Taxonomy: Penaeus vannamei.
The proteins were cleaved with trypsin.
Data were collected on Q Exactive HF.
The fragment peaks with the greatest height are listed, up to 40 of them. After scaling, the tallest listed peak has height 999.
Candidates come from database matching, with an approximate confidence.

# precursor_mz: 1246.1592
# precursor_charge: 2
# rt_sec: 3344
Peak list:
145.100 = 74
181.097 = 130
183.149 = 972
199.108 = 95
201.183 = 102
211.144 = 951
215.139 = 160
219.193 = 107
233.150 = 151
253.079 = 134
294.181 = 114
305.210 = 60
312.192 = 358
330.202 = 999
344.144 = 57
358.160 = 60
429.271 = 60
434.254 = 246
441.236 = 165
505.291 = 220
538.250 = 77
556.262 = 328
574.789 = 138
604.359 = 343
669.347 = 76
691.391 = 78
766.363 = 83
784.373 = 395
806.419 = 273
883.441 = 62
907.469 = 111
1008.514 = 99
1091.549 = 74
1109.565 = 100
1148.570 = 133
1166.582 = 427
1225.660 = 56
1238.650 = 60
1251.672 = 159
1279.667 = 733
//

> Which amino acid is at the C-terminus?
Threonine, T.

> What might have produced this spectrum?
{"[+304.2054]-EAVSDTTTGLPTLEDLDVPLT": "very high, 99%"}

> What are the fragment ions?
ion	m/z
y2	233.15
y3	330.20
y4	429.27
b1	434.25
b2	505.29
b3	604.36
b4	691.39
b5	806.42
b6	907.47
b7	1008.51
b8	1109.57
b9	1166.58
b10	1279.67
y2-H2O	215.14
y3-H2O	312.19
y8-H2O	883.44
b8-H2O	1091.55
b9-H2O	1148.57
a10	1251.67
int PT-H2O	181.10
int LP-CO	183.15
int PT	199.11
int LP	211.14
int DLD	344.14
int LED	358.16
int PTLE	441.24
int PTLED	556.26
int PTLEDL	669.35
intact tag	305.21

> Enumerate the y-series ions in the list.
y2, y3 and y4.